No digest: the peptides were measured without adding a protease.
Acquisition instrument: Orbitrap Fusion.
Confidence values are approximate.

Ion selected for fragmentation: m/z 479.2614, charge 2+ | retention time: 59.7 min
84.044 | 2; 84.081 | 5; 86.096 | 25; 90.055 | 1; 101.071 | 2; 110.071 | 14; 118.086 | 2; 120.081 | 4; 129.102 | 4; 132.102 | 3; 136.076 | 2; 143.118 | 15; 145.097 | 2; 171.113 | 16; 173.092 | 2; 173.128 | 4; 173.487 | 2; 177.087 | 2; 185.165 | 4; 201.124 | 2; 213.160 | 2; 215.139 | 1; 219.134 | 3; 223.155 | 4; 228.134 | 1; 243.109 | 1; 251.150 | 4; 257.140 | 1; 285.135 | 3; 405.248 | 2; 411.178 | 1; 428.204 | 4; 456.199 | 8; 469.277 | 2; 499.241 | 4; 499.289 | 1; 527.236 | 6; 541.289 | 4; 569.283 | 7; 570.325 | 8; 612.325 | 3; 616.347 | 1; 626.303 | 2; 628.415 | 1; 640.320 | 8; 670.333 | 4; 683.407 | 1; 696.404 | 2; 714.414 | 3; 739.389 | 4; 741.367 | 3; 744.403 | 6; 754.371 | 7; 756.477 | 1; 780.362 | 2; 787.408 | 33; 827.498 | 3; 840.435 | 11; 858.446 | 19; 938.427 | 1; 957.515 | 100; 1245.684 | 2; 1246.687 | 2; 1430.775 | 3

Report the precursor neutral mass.
956.508 Da = 2 × (m/z − 1.00728).

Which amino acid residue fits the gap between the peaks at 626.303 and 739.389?
The match is leucine or isoleucine (L/I): gap 113.086, residue mass 113.084.

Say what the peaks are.
86.096 -> L/I immonium | 110.071 -> H immonium | 118.086 -> y1 | 120.081 -> F immonium | 143.118 -> a2 | 171.113 -> b2 | 201.124 -> y2-H2O | 219.134 -> y2 | 228.134 -> b3 | 243.109 -> int. AGN | 456.199 -> int. GNFH | 469.277 -> y4 | 616.347 -> y5 | 626.303 -> b6 | 739.389 -> b7 | 787.408 -> y7 | 840.435 -> b8 | 858.446 -> y8 | 957.515 -> p

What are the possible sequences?
- VAGNFHITV (0.99)

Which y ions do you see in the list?
y1, y2, y4, y5, y7 and y8.

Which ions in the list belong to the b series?
b2, b3, b6, b7 and b8.

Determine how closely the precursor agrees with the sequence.
Compared with the calculated m/z (479.2613), the error amounts to +0.3 ppm.